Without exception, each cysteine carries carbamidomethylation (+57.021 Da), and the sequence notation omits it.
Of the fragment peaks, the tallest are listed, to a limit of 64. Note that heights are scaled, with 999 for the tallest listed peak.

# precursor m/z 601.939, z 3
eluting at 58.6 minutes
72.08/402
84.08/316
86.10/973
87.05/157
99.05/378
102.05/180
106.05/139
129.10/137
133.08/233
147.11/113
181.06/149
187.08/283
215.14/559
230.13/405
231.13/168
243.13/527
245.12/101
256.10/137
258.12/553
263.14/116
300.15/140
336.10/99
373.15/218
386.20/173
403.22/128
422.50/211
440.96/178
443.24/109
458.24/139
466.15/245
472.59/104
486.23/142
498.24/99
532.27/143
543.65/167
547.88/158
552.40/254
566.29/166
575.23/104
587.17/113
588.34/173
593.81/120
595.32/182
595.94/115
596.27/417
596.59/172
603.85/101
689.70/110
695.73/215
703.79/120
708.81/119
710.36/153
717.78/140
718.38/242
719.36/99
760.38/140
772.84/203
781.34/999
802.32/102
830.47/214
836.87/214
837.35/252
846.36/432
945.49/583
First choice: LEGVESYDIDIEQQK with a potassium ion in place of a proton (+37.956 Da) (unlocalised)
Reliability: 0.40
Observed mass: 1802.795 Da
Identified fragments: 72.08 (imm V); 84.08 (imm K-NH3); 86.10 (imm L/I); 129.10 (y1-H2O); 147.11 (y1); 215.14 (a2); 243.13 (b2); 300.15 (b3); 386.20 (y3-NH3); 403.22 (y3); 532.27 (y4); 595.94 (parent-H2O³⁺); 596.27 (parent-NH3³⁺); 760.38 (y6); 772.84 (y13-NH3²⁺); 781.34 (y13²⁺); 837.35 (y14-NH3²⁺)

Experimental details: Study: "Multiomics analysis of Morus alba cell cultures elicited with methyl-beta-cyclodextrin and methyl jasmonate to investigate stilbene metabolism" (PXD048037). Material from Morus alba was analysed. Conditions of this sample: material: suspension culture cells; extract: total protein, phenol extraction, tryptic digest. Cleavage enzyme: trypsin. Acquired on 6550 iFunnel Q-TOF LC/MS with CID.